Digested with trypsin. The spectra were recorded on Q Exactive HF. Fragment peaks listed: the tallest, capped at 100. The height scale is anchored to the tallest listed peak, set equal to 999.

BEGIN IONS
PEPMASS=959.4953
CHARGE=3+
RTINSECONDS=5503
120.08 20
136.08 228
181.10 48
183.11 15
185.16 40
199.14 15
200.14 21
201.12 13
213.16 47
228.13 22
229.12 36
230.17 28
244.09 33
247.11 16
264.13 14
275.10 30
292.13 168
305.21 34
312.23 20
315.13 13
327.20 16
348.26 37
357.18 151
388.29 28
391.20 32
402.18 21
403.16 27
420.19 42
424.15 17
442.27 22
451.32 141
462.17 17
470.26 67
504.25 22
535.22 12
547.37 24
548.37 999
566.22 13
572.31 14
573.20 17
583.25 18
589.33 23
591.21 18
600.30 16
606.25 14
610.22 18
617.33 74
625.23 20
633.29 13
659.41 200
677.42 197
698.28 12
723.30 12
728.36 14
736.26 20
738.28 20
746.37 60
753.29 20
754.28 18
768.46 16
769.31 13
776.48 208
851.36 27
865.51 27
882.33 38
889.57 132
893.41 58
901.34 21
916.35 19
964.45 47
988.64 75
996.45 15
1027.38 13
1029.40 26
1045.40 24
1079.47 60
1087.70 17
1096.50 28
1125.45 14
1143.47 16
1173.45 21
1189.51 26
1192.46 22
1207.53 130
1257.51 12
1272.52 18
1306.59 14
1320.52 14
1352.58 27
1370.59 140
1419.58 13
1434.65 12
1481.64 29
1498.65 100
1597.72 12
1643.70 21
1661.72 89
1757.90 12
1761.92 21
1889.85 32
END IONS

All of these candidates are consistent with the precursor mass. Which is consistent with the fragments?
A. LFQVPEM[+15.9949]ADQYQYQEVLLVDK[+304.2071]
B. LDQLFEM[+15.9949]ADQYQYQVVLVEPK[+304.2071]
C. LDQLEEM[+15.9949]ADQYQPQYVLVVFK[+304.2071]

B, i.e. LDQLFEM[+15.9949]ADQYQYQVVLVEPK[+304.2071].

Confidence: firm, 99%
Fragment assignments: 548.37 (y_2) | 136.08 (Imm-Y) | 776.48 (y_4) | 659.41 (y_3-H2O) | 677.42 (y_3) | 292.13 (int QY) | 357.18 (b_3) | 451.32 (y_1) | 1370.59 (b_11) | 889.57 (y_5) | 1207.53 (b_10) | 1498.65 (b_12) | 1661.72 (b_13) | 988.64 (y_6) | 617.33 (b_5) | 470.26 (b_4) | 1079.47 (b_9) | 746.37 (b_6) | 893.41 (b_7) | 964.45 (b_8) | 213.16 (int VL) | 420.19 (int QYQ) | 185.16 (int VL-CO) | 229.12 (b_2) | 305.21 (cleaved tag) | 244.09 (int DQ) | 391.20 (int YQV) | 1481.64 (b_12-NH3) | 1352.58 (b_11-H2O) | 1189.51 (b_10-H2O) | 589.33 (a_5) | 228.13 (int QV) | 504.25 (int DQLF) | 442.27 (a_4) | 1643.70 (b_13-H2O) | 200.14 (int QV-CO) | 312.23 (int VVL) | 120.08 (Imm-F) | 583.25 (int QYQY) | 462.17 (int M[+15.9949]ADQ) | 424.15 (int FEM[+15.9949]) | 1087.70 (y_7) | 600.30 (b_5-NH3) | 327.20 (int QVV) | 199.14 (int VV) | 264.13 (int QY-CO) | 728.36 (b_6-H2O) | 1306.59 (b_11-CH4SO) | 201.12 (a_2) | 315.13 (int ADQ) | 1597.72 (b_13-CH4SO) | 535.22 (int DQYQ) | 1434.65 (b_12-CH4SO)